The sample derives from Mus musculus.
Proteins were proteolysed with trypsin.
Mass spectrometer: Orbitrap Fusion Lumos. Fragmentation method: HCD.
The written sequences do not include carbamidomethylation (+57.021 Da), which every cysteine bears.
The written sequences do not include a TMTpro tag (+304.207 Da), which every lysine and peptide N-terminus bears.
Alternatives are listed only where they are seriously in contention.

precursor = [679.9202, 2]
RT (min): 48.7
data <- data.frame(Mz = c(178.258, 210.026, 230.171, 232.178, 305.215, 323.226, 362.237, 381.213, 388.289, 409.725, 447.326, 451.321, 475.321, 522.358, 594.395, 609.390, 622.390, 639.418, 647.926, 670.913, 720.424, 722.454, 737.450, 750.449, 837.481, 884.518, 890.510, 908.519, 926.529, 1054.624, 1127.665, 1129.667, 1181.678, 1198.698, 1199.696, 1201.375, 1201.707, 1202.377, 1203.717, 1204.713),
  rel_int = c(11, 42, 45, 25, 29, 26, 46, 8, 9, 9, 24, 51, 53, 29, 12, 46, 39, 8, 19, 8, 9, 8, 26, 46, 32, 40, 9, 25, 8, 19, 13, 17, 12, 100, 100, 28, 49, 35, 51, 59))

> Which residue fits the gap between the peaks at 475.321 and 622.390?
The gap comes to 147.069. The residue that fits is phenylalanine (F), residue mass 147.068.

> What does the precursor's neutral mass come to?
Neutral mass: 1357.826 Da; formula: (m/z − 1.00728) × 2.

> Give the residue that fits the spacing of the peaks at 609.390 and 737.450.
Peak-to-peak difference 128.060; matches glutamine (Q), residue mass 128.059.

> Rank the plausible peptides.
1. GIFQSAK - 0.99

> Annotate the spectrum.
y1 at 451.321; y2 at 522.358; y3 at 609.390; y4 at 737.450; y5 at 884.518; b1 at 362.237; b2 at 475.321; b3 at 622.390; b4 at 750.449; b5 at 837.481; b6 at 908.519; y4-NH3 at 720.424; b6-H2O at 890.510; a2 at 447.326; a3 at 594.395; a4 at 722.454; p-H2O 2+ at 670.913; cleaved tag at 305.215